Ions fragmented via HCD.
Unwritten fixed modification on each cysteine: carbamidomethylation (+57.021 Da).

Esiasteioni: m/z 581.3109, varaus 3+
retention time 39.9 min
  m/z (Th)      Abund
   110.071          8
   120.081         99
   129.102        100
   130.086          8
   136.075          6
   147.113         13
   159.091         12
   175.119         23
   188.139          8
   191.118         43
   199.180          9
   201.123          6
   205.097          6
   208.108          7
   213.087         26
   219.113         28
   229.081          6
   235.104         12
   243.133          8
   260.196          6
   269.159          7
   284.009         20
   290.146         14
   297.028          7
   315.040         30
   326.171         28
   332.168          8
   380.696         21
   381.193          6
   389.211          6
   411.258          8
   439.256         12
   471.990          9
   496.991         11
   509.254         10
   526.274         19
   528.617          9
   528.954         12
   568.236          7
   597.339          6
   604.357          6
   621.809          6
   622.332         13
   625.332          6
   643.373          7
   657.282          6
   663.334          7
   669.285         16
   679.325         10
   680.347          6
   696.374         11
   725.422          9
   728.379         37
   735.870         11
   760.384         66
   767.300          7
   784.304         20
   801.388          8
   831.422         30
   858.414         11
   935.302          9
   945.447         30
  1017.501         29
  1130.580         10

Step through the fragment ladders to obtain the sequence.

Precursor (3+) at m/z 581.3109: neutral mass 1740.911 Da.

The y series is read from the C-terminus and starts from water plus a proton (19.018):
y1 175.119: +156.101 = R
y2 290.146: +115.027 = D
y3 389.211: +99.065 = V
y4 526.274: +137.063 = H
y5 663.334: +137.060 = H
y6 760.384: +97.050 = P
y7 831.422: +71.038 = A
y8 1017.501: +186.079 = W
y9 1130.580: +113.079 = L/I
From: last y ion; to: whole peptide (MH+); difference: 611.34 = unidentified residues

So far the sequence reads <gap 611.34>LWAPHHVDR, with masses in place of the unread parts. L = Leu or Ile.

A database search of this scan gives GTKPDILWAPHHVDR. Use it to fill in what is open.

GTKPDI weighs 611.328, for the gap of 611.34.
Calculated mass 1740.906 Da; observed 1740.911 Da.

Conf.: 0.99
Peak annotations:
* 760.384 = y(6)
* 728.379 = y(12)^2+
* 831.422 = y(7)
* 1017.501 = y(8)
* 326.171 = int(PDI)
* 175.119 = y(1)
* 380.696 = y(6)^2+
* 526.274 = y(4)
* 290.146 = y(2)
* 622.332 = y(10)^2+
* 159.091 = imm W
* 528.954 = y(13)^3+ M+1
* 439.256 = int(PDIL)
* 696.374 = int(PDILWA)
* 509.254 = y(8)^2+
* 1130.580 = y(9)
* 725.422 = b(7)
* 528.617 = y(13)^3+
* 110.071 = imm H
* 332.168 = y(5)^2+
* 663.334 = y(5)
* 269.159 = b(3)-H2O
* 389.211 = y(3)
* 625.332 = int(PDILW)